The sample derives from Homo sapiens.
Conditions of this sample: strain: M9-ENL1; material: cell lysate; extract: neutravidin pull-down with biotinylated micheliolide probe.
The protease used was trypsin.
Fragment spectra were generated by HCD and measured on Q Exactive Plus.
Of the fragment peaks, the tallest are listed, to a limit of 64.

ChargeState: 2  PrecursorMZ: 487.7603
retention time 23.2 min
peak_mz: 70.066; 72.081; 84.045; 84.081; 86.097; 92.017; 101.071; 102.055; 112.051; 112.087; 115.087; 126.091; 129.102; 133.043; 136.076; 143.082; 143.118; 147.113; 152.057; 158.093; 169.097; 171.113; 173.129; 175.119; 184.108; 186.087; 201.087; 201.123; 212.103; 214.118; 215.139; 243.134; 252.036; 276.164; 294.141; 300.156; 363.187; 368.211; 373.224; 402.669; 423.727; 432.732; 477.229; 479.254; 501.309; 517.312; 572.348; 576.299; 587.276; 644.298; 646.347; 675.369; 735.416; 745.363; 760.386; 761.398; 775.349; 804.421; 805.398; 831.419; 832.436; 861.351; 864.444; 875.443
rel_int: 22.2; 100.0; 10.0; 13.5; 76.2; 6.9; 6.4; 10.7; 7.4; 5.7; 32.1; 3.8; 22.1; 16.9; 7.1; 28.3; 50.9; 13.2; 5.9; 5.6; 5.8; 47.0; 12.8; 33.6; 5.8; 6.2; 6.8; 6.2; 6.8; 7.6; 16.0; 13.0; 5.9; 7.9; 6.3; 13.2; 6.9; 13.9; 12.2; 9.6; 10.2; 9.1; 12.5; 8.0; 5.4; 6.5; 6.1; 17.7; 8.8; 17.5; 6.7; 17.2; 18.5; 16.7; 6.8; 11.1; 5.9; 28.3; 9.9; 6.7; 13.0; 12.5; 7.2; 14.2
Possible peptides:
#1 VAEVVNSEK (very high)
Chemical formula: C41H71N11O16 | Theoretical neutral mass: 973.5080 Da | Matched intensity: 40% | Backbone bonds with an ion: 7 of 8 | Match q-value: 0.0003 | Observed mass: 973.506 Da | Residues the ladder does not order: S7-E8
Annotated peaks:
mz,ion
72.08,imm(V)
143.12,a2
171.11,b2
804.42,y7
129.10,y1-H2O
576.30,y5
675.37,y6
875.44,y8
84.08,imm(K-NH3)
300.16,b3
147.11,y1
477.23,y4
102.06,imm(E)
84.05,imm(E-H2O)
479.25,precursor-NH3 2+
363.19,y3